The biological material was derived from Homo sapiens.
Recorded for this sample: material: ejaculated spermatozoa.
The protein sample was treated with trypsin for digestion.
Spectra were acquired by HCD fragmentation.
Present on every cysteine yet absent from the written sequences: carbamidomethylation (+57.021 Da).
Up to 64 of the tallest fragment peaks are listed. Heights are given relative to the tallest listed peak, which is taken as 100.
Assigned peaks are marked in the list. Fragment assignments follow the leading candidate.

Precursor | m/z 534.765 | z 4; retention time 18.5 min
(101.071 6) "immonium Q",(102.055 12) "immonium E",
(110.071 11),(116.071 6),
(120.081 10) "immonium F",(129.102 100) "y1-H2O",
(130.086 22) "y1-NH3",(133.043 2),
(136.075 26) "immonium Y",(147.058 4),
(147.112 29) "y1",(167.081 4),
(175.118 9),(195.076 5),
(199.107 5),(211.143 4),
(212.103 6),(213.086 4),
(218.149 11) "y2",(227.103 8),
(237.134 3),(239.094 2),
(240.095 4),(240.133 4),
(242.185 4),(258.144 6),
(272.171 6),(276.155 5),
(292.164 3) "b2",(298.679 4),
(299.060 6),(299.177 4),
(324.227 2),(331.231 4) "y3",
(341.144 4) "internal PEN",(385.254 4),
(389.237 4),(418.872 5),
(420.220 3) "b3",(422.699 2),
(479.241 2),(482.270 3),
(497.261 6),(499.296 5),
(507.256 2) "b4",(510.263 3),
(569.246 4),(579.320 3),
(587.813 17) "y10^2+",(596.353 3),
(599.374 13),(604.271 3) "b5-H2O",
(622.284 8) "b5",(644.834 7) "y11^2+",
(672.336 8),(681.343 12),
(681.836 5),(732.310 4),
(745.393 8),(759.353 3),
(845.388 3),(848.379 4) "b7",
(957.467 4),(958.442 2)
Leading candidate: YKQSDPENPDNDRFVLAK
Posterior probability: 99%
Theoretical neutral mass: 2135.0283 Da
Bond coverage: 9 of 17
Source protein: Transketolase-like protein 1 (TKTL1, P51854)
Residues: 67-84
Species: Homo sapiens
Precursor neutral mass: 2135.031 Da
Order not shown by the fragments: Y1-K2, P6-E7, P9-V15